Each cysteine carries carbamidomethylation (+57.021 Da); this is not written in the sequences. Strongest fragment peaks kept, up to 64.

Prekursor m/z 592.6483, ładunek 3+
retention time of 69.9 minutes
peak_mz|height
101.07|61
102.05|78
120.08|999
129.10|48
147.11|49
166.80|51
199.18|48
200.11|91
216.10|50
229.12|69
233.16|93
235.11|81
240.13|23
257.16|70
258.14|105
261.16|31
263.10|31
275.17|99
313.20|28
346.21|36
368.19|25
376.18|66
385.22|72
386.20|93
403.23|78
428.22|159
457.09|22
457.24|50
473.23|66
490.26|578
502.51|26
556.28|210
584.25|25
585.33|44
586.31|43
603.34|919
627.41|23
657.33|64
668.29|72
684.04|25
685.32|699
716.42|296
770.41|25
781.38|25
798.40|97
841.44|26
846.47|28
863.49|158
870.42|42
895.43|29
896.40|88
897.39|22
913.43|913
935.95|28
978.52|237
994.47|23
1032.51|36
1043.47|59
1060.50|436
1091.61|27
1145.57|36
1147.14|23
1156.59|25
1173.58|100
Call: (+43.01)-RLDQELDFILSQQK (prob. 0.99)
Mods: carbamylation on the N-terminus | Formula: C77H126N22O26 | Intensity explained: 93% | Bond coverage: 13 of 13 | Protein: Nuclear pore glycoprotein p62 (NUP62, P37198) | Stretches of unproven order: none
Assigned peaks: 120.08 (immonium F), 603.34 (y5), 913.43 (b7), 685.32 (b5), 490.26 (y4), 1060.50 (b8), 716.42 (y6), 978.52 (y8), 556.28 (b4), 428.22 (b3), 863.49 (y7), 258.14 (y2-NH3), 1173.58 (b9), 275.17 (y2), 798.40 (b6), 386.20 (y3-NH3), 233.16 (int(FI-CO)), 200.11 (b1), 896.40 (b7-NH3), 235.11 (int(DF-CO)), 102.05 (immonium E), 403.23 (y3), 668.29 (b5-NH3), 385.22 (y3-H2O), 257.16 (y2-H2O), 229.12 (int(LD)), 473.23 (y4-NH3), 376.18 (int(LDF)), 657.33 (a5), 101.07 (immonium Q), 1043.47 (b8-NH3), 216.10 (int(SQ)), 457.24 (int(LSQQ)), 147.11 (y1), 129.10 (y1-H2O), 585.33 (y5-H2O), 586.31 (y5-NH3), 1032.51 (a8), 263.10 (int(DF)), 261.16 (int(FI)), 313.20 (b2), 846.47 (y7-NH3), 1091.61 (y9), 770.41 (a6), 781.38 (b6-NH3)

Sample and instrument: Source organism: Homo sapiens. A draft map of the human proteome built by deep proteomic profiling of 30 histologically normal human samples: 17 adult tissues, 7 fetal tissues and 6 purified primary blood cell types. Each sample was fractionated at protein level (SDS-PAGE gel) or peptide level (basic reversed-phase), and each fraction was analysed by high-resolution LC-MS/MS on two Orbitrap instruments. Recorded for this sample: clinical group: histologically normal; time: adult; material: CD4+ T cells; extract: basic reversed-phase peptide fractionation; method: basic reversed-phase fractionation, LTQ Orbitrap Velos; fraction: 24. Enzymatic digestion was performed using trypsin. Fragmentation was done with HCD.